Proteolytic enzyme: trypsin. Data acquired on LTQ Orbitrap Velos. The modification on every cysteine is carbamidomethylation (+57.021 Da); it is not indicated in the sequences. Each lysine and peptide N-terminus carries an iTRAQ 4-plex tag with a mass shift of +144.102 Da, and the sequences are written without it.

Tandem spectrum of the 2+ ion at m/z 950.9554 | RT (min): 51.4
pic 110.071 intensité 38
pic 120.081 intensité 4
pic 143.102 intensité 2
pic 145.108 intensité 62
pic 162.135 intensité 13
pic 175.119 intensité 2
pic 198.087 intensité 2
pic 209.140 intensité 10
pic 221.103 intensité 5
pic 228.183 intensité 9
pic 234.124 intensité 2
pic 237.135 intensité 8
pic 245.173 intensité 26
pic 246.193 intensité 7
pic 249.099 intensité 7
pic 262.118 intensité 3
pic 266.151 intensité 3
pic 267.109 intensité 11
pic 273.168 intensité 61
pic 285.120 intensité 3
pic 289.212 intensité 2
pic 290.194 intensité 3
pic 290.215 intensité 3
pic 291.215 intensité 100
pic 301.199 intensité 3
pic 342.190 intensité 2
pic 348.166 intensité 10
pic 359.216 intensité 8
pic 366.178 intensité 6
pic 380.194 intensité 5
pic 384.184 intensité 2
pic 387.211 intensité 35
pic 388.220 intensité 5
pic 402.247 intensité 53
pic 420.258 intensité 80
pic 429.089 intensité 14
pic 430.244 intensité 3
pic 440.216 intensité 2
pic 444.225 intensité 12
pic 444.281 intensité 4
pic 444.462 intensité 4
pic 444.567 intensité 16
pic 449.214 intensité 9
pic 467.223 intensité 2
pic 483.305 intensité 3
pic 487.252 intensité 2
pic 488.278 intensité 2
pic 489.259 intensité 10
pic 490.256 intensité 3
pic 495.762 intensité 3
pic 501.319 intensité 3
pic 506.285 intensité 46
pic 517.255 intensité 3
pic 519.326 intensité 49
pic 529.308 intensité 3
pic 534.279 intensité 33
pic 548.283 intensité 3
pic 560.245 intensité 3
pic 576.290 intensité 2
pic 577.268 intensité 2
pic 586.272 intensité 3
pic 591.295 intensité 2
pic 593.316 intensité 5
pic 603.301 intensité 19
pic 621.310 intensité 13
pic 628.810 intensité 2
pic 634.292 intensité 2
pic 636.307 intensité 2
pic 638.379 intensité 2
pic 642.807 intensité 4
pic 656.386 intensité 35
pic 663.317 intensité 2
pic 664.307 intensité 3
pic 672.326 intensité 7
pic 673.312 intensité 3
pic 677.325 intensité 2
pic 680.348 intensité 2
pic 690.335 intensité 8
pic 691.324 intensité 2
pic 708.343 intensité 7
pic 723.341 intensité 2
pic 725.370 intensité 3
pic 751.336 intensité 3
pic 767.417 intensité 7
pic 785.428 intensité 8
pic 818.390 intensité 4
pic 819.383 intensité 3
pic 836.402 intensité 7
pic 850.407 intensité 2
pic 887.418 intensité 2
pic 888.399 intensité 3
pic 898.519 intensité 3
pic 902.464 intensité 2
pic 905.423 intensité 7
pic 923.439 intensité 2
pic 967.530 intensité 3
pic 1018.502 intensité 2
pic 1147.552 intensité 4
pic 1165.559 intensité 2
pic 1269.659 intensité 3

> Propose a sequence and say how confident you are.
QNFSSQS(+79.97)LEHVEK - 0.99

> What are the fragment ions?
H immonium 110.071, F immonium 120.081, intact tag 145.108, internal HV-CO 209.140, internal NF-CO 234.124, internal HV 237.135, a(1) 245.173, internal EH-H2O 249.099, internal NF 262.118, internal EH 267.109, b(1) 273.168, y(1) 291.215, internal EHV-H2O 348.166, a(2) 359.216, internal EHV 366.178, internal LEH 380.194, b(2) 387.211, b(2) 13C 388.220, y(2)-H2O 402.247, y(2) 420.258, y(3)-H2O 501.319, a(3) 506.285, b(3)-NH3 517.255, y(3) 519.326, b(3) 534.279, a(4) 593.316, b(4)-H2O 603.301, b(4) 621.310, y(4)-H2O 638.379, b(10)-H3PO4++ 642.807, y(4) 656.386, a(5) 680.348, b(5)-H2O 690.335, b(5)-NH3 691.324, b(5) 708.343, y(5)-H2O 767.417, y(5) 785.428, b(6)-H2O 818.390, b(6)-NH3 819.383, b(6) 836.402, y(6) 898.519, b(7)-H3PO4 905.423, y(7)-H3PO4 967.530, b(8)-H3PO4 1018.502, b(9)-H3PO4 1147.552, y(10)-H3PO4 1269.659